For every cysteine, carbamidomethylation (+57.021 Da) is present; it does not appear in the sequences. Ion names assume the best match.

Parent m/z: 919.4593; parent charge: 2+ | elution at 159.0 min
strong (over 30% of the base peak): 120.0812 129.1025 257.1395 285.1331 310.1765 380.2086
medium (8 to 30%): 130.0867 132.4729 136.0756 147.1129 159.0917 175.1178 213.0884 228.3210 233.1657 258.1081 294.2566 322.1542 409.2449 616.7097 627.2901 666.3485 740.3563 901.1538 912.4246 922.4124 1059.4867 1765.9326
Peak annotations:
147.1129 y1
310.1765 y2
409.2449 y3
666.3485 y5
285.1331 b2
627.2901 b5
912.4246 b8
1059.4867 b9
129.1025 y1-H2O
130.0867 y1-NH3
380.2086 b3-H2O
257.1395 a2
258.1081 internal EQ
120.0812 immonium F
136.0756 immonium Y
Best match: HFIDNLGDFIEQVYK, 99%
Mods: none; Formula: C86H124N20O25; Calculated mass: 1836.9046 Da; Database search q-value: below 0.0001; Source protein: hydrogenase (acceptor) (hybC, B4F2X0); Protein's organism: Proteus mirabilis; Residues whose order the peaks leave open: H1-F2, I3-N5, L6-D8, E11-Q12

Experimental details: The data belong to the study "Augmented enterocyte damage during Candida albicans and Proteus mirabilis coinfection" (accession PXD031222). Organisms in this study: Candida albicans and Proteus mirabilis HI4320. Sample details: strain: HI4320; medium: KBM cell culture medium; treatment: none (unconditioned medium); time: 5 h. The peptides come from proteins digested with trypsin. The measurements were made on Q Exactive HF.